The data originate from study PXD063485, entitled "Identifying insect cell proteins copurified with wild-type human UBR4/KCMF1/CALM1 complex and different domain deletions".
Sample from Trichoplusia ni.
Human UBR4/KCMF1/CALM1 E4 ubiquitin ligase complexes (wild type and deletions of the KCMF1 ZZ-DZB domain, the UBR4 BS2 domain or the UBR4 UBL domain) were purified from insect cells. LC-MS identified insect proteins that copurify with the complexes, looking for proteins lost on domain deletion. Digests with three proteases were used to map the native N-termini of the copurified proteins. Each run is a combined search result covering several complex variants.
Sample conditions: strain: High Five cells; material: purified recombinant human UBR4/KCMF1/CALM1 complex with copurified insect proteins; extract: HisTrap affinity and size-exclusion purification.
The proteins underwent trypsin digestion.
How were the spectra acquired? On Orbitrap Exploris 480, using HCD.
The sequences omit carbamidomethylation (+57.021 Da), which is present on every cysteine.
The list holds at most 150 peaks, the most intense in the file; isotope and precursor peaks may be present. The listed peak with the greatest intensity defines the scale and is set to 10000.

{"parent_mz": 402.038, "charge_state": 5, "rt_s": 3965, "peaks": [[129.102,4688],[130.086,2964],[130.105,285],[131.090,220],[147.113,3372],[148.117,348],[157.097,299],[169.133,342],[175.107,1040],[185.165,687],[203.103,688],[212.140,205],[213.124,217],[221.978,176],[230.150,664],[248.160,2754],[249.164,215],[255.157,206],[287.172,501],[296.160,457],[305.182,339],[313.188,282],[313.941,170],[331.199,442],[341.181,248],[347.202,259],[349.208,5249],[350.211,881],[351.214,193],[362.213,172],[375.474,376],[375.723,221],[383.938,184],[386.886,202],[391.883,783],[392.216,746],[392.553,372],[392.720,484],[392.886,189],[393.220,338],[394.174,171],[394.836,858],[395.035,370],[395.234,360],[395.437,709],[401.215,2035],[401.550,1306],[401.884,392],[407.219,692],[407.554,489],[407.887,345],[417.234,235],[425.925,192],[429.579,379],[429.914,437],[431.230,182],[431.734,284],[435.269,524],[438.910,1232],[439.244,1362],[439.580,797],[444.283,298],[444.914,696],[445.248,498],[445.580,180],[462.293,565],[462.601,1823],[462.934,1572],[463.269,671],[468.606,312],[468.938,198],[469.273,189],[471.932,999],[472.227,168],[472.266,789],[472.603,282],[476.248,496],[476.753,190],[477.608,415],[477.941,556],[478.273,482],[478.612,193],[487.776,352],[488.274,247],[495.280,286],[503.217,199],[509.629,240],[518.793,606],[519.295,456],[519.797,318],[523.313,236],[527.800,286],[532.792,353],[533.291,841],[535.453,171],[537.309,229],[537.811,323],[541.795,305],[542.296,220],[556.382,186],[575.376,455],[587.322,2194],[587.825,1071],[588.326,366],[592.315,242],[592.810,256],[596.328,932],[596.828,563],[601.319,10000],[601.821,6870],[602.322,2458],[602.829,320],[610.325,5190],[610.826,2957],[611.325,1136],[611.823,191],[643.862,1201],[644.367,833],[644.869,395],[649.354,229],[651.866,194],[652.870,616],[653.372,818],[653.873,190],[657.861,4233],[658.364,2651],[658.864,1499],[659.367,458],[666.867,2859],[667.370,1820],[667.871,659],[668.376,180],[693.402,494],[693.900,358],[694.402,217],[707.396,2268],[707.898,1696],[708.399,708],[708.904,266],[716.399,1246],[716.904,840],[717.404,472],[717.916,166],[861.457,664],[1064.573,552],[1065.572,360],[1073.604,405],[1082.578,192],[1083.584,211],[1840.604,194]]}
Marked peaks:
147.11,y1
248.16,y2
349.21,y3
175.11,y3^2
462.29,y4
575.38,y5
1082.58,b9
541.80,b9^2
610.33,b10^2
407.22,b10^3
666.87,b11^2
444.91,b11^3
716.40,b12^2
477.94,b12^3
129.10,y1-H2O
130.09,y1-NH3
230.15,y2-H2O
444.28,y4-H2O
341.18,b3-H2O
537.31,b5-H2O
476.25,b8-H2O^2
1064.57,b9-H2O
532.79,b9-H2O^2
601.32,b10-H2O^2
657.86,b11-H2O^2
707.40,b12-H2O^2
203.10,a2
331.20,a3
130.11,y1-H2O isotope
131.09,y1-NH3 isotope
148.12,y1 isotope
249.16,y2 isotope
350.21,y3 isotope
351.21,y3 2nd isotope
407.55,b10^3 isotope
407.89,b10^3 2nd isotope
445.25,b11^3 isotope
445.58,b11^3 2nd isotope
476.75,b8-H2O^2 isotope
478.27,b12^3 isotope
478.61,b12^3 2nd isotope
542.30,b9^2 isotope
601.82,b10-H2O^2 isotope
602.32,b10-H2O^2 2nd isotope
602.83,b10-H2O^2 3rd isotope
610.83,b10^2 isotope
611.33,b10^2 2nd isotope
611.82,b10^2 3rd isotope
658.36,b11-H2O^2 isotope
658.86,b11-H2O^2 2nd isotope
659.37,b11-H2O^2 3rd isotope
667.37,b11^2 isotope
667.87,b11^2 2nd isotope
668.38,b11^2 3rd isotope
707.90,b12-H2O^2 isotope
708.40,b12-H2O^2 2nd isotope
708.90,b12-H2O^2 3rd isotope
716.90,b12^2 isotope
717.40,b12^2 2nd isotope
1065.57,b9-H2O isotope
1083.58,b9 isotope
Putative IDs:
1. ETKPVEREIHLVIITTK, probability 0.99
Formula: C90H156N24O27
Monoisotopic mass: 2005.1572 Da
Matched intensity: 65%
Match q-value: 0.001
From protein: Protein 4.1 homolog isoform X1 (LOC113494423, A0A7E5VJS5)
Residues: 1776-1792
Species: Trichoplusia ni
Neutral mass: 2005.154 Da
Order not fixed by the main ion series: E1-I9